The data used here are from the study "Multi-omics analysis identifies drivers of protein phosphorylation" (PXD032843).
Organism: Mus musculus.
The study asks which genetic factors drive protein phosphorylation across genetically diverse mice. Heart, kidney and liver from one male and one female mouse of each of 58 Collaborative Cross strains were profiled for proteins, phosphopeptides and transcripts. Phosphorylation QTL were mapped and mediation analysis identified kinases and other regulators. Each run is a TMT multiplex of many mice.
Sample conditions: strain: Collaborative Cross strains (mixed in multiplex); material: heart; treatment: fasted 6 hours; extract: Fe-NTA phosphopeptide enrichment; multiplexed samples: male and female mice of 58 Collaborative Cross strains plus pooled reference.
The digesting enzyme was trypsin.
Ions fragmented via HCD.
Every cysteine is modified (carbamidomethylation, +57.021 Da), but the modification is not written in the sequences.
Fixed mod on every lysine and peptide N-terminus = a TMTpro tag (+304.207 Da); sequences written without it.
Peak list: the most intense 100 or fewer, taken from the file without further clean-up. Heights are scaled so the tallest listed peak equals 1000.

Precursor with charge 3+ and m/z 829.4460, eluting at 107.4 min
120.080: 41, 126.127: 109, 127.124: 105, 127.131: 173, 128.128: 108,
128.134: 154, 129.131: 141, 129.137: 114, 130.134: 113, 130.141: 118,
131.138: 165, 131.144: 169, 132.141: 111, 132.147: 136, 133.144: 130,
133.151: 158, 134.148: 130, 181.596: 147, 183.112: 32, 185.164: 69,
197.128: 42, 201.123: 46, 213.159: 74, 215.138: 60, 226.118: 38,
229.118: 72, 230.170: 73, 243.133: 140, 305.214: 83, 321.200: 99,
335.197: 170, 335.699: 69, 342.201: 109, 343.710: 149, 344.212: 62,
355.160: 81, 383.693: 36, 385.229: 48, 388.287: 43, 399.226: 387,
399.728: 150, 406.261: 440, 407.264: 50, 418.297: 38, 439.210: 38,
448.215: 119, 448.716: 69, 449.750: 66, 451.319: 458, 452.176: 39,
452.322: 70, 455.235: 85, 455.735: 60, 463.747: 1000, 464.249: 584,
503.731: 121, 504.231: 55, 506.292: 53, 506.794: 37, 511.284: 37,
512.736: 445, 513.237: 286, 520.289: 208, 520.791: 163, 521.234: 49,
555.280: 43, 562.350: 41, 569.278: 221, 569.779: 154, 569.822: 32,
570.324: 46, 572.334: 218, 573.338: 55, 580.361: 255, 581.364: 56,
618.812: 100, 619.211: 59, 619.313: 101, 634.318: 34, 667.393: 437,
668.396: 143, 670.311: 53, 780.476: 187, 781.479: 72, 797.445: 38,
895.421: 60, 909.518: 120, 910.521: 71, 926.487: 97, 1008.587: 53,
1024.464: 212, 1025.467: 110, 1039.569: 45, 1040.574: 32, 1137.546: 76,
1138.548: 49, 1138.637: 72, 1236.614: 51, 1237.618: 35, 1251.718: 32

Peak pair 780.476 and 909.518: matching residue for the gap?
The distance between the peaks is 129.042, which fits the residue mass of glutamate (E), 129.043.

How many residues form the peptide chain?
16 amino acid residues.

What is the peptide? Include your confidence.
TPS(ph)PQEIVLEVELSEK
Probability: 0.99
Alternatives: none

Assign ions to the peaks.
451.319 = y1+, 580.361 = y2+, 667.393 = y3+, 780.476 = y4+, 909.518 = y5+, 1008.587 = y6+, 406.261 = b1+, 670.311 = b3+, 895.421 = b5+, 1024.464 = b6+, 1137.546 = b7+, 1236.614 = b8+, 562.350 = y2-H2O+, 572.334 = b3-H3PO4+, 797.445 = b5-H3PO4+, 926.487 = b6-H3PO4+, 1039.569 = b7-H3PO4+, 1138.637 = b8-H3PO4+, 1251.718 = b9-H3PO4+, 342.201 = internal EIV, 355.160 = internal PQE, 619.211 = internal PS(ph)PQE, 305.214 = tag ion, 126.127 = reporter ion, 127.124 = reporter ion, 127.131 = reporter ion, 128.128 = reporter ion, 128.134 = reporter ion, 129.131 = reporter ion, 129.137 = reporter ion, 130.134 = reporter ion, 130.141 = reporter ion, 131.138 = reporter ion, 131.144 = reporter ion, 132.141 = reporter ion, 132.147 = reporter ion, 133.144 = reporter ion, 133.151 = reporter ion, 134.148 = reporter ion, 407.264 = b1+ isotope, 452.322 = y1+ isotope, 573.338 = b3-H3PO4+ isotope, 581.364 = y2+ isotope, 668.396 = y3+ isotope, 781.479 = y4+ isotope, 910.521 = y5+ isotope, 1025.467 = b6+ isotope, 1040.574 = b7-H3PO4+ isotope, 1138.548 = b7+ isotope, 1237.618 = b8+ isotope